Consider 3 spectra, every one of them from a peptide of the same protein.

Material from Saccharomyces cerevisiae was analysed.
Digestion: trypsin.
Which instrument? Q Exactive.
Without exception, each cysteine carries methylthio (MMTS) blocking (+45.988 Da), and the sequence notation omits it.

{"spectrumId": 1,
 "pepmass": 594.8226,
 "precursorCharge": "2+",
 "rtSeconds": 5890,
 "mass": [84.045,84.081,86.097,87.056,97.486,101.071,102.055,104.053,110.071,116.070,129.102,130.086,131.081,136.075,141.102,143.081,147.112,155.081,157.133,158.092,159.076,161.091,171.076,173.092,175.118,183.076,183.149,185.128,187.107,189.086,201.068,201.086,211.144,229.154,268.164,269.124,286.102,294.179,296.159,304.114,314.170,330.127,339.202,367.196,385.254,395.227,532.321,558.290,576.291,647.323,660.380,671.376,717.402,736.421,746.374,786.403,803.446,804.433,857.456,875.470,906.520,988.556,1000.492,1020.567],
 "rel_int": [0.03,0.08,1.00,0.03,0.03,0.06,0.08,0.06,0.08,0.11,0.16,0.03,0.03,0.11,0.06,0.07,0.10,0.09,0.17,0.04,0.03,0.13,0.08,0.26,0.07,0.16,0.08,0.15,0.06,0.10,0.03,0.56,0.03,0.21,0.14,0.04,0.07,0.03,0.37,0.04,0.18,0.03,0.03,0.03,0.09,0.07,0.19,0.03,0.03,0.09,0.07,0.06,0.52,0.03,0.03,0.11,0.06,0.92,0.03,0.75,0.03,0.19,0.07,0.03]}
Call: EALASGQFRPL
How sure: high
Fragment ions:
| m/z | ion |
|---|---|
| 84.045 | imm. E-H2O |
| 86.097 | imm. L/I |
| 101.071 | imm. Q |
| 102.055 | a1 |
| 131.081 | internal AS-CO |
| 157.133 | internal AL-CO |
| 159.076 | internal AS |
| 173.092 | a2 |
| 183.076 | b2-H2O |
| 185.128 | internal AL |
| 201.086 | b2 |
| 211.144 | y2-H2O |
| 229.154 | y2 |
| 296.159 | b3-H2O |
| 314.170 | b3 |
| 367.196 | b4-H2O |
| 385.254 | y3 |
| 532.321 | y4 |
| 660.380 | y5 |
| 717.402 | y6 |
| 804.433 | y7 |
| 857.456 | y8-H2O |
| 875.470 | y8 |
| 988.556 | y9 |

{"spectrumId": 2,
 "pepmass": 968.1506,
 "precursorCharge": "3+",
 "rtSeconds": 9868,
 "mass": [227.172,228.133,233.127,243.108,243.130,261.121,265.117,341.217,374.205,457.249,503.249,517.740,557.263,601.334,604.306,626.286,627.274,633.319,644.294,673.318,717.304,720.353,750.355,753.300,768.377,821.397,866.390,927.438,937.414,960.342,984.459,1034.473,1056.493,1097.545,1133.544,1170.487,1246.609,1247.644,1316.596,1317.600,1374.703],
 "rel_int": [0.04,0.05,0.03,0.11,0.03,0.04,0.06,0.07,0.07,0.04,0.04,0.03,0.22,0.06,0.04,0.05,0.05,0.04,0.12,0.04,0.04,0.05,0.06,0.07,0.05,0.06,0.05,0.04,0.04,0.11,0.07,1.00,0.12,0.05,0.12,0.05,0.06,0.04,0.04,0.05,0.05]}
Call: NQSNLSPSVEPYIVQLVPAICTNAGNK
How sure: high
Fragment ions:
| m/z | ion |
|---|---|
| 228.133 | internal NL |
| 233.127 | internal PY-CO |
| 243.108 | b2 |
| 261.121 | internal PY |
| 341.217 | internal IVQ |
| 374.205 | internal PYI |
| 503.249 | y5 |
| 517.740 | y10²⁺ |
| 557.263 | b5 |
| 601.334 | internal PYIVQ |
| 604.306 | y6 |
| 626.286 | b6-H2O |
| 627.274 | b6-NH3 |
| 644.294 | b6 |
| 673.318 | internal PSVEPY |
| 753.300 | y7 |
| 866.390 | y8 |
| 927.438 | b9 |
| 937.414 | y9 |
| 1034.473 | y10 |
| 1056.493 | b10 |
| 1133.544 | y11 |
| 1246.609 | y12 |
| 1316.596 | b12 |
| 1317.600 | b12 isotope |
| 1374.703 | y13 |

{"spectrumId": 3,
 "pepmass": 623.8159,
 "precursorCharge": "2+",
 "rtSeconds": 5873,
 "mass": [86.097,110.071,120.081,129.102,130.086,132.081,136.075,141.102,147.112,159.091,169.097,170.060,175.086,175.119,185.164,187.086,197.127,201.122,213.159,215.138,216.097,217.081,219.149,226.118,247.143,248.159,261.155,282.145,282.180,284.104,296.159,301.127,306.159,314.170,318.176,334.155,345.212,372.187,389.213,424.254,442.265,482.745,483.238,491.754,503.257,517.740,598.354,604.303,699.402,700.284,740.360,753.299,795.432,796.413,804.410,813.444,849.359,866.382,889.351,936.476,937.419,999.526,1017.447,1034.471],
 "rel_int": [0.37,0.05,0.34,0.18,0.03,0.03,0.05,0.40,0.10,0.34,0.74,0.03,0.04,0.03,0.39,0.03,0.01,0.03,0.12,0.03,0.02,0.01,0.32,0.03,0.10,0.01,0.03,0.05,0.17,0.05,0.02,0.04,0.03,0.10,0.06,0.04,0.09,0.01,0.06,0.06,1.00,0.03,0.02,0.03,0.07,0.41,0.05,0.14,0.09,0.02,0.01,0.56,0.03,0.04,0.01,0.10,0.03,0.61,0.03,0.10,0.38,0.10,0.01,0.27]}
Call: LVPAICTNAGNK
How sure: high
Fragment ions:
| m/z | ion |
|---|---|
| 86.097 | imm. L/I |
| 129.102 | y1-H2O |
| 130.086 | y1-NH3 |
| 141.102 | internal PA-CO |
| 147.112 | y1 |
| 169.097 | internal PA |
| 185.164 | a2 |
| 197.127 | internal VP |
| 213.159 | b2 |
| 216.097 | internal TN |
| 261.155 | y2 |
| 282.180 | internal PAI |
| 318.176 | y3 |
| 372.187 | y4-NH3 |
| 389.213 | y4 |
| 503.257 | y5 |
| 517.740 | y10²⁺ |
| 604.303 | y6 |
| 753.299 | y7 |
| 849.359 | y8-NH3 |
| 866.382 | y8 |
| 937.419 | y9 |
| 1017.447 | y10-NH3 |
| 1034.471 | y10 |

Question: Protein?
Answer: Elongation factor 3A (YEF3, P16521).

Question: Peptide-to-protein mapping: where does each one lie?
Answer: NQSNLSPSVEPYIVQLVPAICTNAGNK (76-102), LVPAICTNAGNK (91-102), EALASGQFRPL (860-870).

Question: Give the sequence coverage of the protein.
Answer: 38 out of 1044 residues (4%).